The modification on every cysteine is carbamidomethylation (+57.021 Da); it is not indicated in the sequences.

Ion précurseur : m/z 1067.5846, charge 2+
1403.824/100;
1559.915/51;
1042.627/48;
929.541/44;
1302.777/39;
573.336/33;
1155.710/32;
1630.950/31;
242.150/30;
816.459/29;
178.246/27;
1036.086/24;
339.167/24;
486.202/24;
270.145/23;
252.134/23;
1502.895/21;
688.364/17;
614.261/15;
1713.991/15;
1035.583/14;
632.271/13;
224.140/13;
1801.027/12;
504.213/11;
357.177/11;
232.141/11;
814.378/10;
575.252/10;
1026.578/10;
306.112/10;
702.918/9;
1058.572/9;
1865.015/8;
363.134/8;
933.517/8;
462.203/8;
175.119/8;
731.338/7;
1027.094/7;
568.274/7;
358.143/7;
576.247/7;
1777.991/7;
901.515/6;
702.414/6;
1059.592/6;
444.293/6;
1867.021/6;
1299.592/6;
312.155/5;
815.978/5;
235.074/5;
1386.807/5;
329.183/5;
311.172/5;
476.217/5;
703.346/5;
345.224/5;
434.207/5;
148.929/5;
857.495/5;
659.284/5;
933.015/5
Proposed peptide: (+42.01)-NLSM(+15.99)AGVTFIIIKDEVLGR (fairly high)
Modifications: acetylation on the N-terminus and oxidation on M4
Formula: C95H160N24O29S
Error: +2.0 ppm
Share of listed intensity explained: 87%
Cleavages seen: 17 of 18
Precursor neutral mass: 2133.155 Da
Stretches of unproven order: N1-L2
Peaks accounted for:
y1	175.12
y2	232.14
int(SM(+15.99))	235.07
a2	242.15
b2-H2O	252.13
b2	270.15
int(SM(+15.99)A)	306.11
a3	329.18
b3-H2O	339.17
y3	345.22
b3	357.18
int(SM(+15.99)AG)	363.13
y4	444.29
a4	476.22
b4-H2O	486.20
b4	504.21
b6-CH4SO	568.27
y5	573.34
b5	575.25
b6-H2O	614.26
b6	632.27
y6	688.36
y12 2+	702.41
y12 2+ isotope	702.92
a7	703.35
b7	731.34
b8-H2O	814.38
y15 2+	815.98
y7	816.46
y8	929.54
y17 2+	933.02
y17 2+ isotope	933.52
precursor-CH4SO 2+	1035.58
precursor-CH4SO 2+ isotope	1036.09
y9	1042.63
precursor-H2O 2+	1058.57
y10	1155.71
y11	1302.78
y12-NH3	1386.81
y12	1403.82
y13	1502.90
y14	1559.92
y15	1630.95
y16-CH4SO	1713.99
y16	1777.99
y17-CH4SO	1801.03
y17	1865.02

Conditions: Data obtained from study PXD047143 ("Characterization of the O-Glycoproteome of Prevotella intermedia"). The biological material was derived from Prevotella intermedia ATCC 25611 = DSM 20706. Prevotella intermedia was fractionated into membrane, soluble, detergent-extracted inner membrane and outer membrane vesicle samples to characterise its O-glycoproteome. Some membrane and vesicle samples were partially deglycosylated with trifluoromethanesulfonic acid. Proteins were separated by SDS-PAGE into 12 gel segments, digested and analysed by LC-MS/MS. Sample conditions: strain: ATCC 25611. The enzyme used for digestion was trypsin. Which instrument? Orbitrap Fusion Lumos.